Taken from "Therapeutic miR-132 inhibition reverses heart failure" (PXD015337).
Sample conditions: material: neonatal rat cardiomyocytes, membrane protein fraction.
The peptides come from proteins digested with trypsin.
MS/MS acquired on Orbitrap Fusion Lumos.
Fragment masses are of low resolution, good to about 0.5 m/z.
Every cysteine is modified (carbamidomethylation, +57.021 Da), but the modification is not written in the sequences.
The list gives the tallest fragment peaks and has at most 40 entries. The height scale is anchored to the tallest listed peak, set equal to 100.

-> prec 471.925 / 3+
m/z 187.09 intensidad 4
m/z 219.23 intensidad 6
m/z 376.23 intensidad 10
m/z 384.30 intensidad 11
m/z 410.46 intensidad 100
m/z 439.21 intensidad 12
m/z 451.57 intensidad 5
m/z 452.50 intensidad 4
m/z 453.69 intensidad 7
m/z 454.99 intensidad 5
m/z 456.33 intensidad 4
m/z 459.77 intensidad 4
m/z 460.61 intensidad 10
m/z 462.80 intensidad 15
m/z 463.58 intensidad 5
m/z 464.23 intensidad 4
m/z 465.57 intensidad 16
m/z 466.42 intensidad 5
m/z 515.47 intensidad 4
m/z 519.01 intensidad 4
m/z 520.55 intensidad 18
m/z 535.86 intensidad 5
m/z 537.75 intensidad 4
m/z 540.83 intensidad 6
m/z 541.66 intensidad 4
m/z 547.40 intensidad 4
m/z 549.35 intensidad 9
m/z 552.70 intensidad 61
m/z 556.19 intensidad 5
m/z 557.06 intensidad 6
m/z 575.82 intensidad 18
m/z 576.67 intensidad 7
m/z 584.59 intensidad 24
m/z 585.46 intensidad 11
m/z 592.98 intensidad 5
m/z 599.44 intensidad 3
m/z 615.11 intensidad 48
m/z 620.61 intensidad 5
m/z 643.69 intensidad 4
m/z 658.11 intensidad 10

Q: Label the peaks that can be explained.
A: {"520.55": "y9²⁺", "584.59": "y10²⁺", "658.11": "y11²⁺", "439.21": "y11³⁺", "219.23": "a2"}

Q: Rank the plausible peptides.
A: VFQHVVQASKDR
Confidence: secure, 99%
Competing matches: none found

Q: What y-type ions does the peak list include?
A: y9, y10 and y11.

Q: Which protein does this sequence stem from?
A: Plasminogen activator inhibitor 1 (Serpine1, P20961), residues 42 to 53.

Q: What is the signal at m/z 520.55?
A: m/z 520.55 = y9²⁺; the last 9 residues (HVVQASKDR), charge 2+.

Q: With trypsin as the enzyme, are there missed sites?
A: 1 missed: after K10.